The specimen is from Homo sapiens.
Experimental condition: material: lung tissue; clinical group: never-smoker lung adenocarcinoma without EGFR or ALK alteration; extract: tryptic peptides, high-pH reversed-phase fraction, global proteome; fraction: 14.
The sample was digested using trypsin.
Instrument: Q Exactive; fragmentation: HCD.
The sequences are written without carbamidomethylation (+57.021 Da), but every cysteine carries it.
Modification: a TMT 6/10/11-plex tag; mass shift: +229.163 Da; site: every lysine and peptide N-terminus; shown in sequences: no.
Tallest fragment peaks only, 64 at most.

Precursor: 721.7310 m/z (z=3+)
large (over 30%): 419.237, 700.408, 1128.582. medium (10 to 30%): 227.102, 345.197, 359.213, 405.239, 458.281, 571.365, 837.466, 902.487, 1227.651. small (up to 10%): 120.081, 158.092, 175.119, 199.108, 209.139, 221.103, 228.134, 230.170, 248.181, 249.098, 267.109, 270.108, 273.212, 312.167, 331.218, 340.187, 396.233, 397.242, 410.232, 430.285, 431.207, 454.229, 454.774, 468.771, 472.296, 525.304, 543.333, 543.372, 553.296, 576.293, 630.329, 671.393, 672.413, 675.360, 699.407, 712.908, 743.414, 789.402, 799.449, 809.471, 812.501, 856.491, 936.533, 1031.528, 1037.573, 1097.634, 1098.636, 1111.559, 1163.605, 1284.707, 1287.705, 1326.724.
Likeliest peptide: EVLEHVVPELNVQCLR
Match probability: 99%
Next best: none
Modified residues: only the fixed ones
Molecular formula: C92[13C]4H160N25[15N]O28S
Calculated monoisotopic mass: 2162.1721 Da
Precursor mass error: -0.4 ppm
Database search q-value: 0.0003
Protein match: Signal-induced proliferation-associated 1-like protein 1 (SIPA1L1, O43166)
Taxon: Homo sapiens
Observed mass: 2162.171 Da
Order taken from the database: Q13-L15
Annotation: 175.119: y1+ | 576.293: y4+ | 675.360: y5+ | 789.402: y6+ | 902.487: y7+ | 1031.528: y8+ | 1128.582: y9+ | 1227.651: y10+ | 1326.724: y11+ | 359.213: b1+ | 458.281: b2+ | 571.365: b3+ | 700.408: b4+ | 837.466: b5+ | 419.237: b5++ | 936.533: b6+ | 468.771: b6++ | 158.092: y1-NH3+ | 431.207: y3-NH3+ | 1111.559: y9-NH3+ | 410.232: b5-H2O++ | 331.218: a1+ | 430.285: a2+ | 543.372: a3+ | 672.413: a4+ | 809.471: a5+ | 199.108: PE-CO internal | 227.102: PE internal | 228.134: LN internal | 249.098: EH-H2O internal | 267.109: EH internal | 340.187: PEL internal | 454.229: PELN internal | 553.296: PELNV internal | 230.170: tag ion